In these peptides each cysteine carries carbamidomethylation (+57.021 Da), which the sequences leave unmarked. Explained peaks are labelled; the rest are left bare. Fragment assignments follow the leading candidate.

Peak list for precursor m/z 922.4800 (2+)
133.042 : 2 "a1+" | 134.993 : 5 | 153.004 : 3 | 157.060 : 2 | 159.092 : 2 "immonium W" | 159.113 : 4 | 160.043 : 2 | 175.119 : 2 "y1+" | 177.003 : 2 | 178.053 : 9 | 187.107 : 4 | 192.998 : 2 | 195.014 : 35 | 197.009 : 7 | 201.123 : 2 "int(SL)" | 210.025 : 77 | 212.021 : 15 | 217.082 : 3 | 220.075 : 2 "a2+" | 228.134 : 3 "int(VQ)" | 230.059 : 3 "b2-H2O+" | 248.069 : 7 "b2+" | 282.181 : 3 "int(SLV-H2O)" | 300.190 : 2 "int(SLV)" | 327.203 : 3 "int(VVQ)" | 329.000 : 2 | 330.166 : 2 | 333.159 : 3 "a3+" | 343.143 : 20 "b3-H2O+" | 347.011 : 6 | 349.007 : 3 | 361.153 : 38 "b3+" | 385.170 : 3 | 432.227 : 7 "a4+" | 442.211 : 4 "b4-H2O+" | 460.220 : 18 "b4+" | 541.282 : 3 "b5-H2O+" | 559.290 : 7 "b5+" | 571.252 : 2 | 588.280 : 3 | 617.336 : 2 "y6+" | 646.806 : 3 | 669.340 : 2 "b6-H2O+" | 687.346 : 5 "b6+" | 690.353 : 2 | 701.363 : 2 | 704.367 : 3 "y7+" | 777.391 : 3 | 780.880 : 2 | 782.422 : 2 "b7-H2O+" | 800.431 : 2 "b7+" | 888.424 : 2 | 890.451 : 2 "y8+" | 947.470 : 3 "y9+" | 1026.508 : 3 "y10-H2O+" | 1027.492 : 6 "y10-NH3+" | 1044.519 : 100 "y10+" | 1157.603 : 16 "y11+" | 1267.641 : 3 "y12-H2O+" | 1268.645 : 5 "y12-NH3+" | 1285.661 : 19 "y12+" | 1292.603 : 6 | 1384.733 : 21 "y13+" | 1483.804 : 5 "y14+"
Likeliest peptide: CSLVVQIPGWSGLSNAR
Posterior probability: 99%
Formula: C80H130N24O24S
Bonds covered: 11 of 16
Observed mass: 1842.945 Da
Order not shown by the fragments: C1-S2, G12-A16

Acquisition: Organism: Arabidopsis thaliana. Digestion was done with trypsin. Acquisition was done on Q Exactive.